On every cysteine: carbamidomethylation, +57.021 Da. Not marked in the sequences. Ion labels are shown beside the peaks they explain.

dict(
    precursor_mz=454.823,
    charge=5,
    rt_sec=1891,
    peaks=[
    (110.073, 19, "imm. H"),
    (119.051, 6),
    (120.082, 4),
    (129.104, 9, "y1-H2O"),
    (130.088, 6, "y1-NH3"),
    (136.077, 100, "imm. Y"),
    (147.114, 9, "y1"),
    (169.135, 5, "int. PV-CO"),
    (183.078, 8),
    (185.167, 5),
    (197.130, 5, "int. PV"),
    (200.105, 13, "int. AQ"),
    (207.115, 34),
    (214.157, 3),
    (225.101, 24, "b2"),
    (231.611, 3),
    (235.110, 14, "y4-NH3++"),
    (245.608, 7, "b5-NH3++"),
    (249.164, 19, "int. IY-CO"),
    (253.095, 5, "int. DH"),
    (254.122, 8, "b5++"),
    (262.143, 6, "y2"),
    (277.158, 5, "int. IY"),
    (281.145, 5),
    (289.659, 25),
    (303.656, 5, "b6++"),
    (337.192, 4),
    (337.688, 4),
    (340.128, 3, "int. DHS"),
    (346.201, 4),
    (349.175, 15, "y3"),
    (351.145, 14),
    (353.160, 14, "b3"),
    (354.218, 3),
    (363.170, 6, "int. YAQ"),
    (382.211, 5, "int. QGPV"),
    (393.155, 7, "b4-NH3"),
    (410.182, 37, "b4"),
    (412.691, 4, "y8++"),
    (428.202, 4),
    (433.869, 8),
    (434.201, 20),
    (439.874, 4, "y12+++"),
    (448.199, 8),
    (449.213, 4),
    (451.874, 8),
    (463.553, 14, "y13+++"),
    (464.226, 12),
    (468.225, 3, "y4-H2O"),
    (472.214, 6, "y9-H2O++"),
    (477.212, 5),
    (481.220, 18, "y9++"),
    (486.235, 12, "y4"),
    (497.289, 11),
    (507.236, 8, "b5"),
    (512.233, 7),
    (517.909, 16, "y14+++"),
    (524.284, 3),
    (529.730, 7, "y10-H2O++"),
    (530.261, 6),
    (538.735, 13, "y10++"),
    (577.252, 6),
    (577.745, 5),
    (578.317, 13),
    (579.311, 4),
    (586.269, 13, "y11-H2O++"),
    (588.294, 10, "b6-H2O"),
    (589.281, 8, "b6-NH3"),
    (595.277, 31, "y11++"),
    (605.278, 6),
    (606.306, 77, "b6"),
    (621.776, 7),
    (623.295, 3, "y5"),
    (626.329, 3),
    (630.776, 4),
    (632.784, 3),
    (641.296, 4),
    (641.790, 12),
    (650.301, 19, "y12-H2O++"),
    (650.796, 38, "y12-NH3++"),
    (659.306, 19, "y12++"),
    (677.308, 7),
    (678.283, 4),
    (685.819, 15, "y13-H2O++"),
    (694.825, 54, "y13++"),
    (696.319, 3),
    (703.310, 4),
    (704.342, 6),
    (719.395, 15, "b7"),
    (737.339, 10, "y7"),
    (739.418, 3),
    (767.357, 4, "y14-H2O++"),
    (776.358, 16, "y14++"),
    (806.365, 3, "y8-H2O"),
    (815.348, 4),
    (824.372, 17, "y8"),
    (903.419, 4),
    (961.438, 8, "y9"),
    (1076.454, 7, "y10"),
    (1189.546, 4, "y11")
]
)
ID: SHQGPVIYAQLDHSGGHHSDK [high]
Mods: none
Elemental formula: C97H144N32O32
Calculated monoisotopic mass: 2269.0624 Da
Intensity explained: 72%
Backbone bonds with an ion: 18 of 20
From protein: Myelin protein zero-like protein 1 (MPZL1, O95297)
Position in protein: 234-254
Species: Homo sapiens

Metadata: Taxon: Homo sapiens. Fragmentation was done with HCD.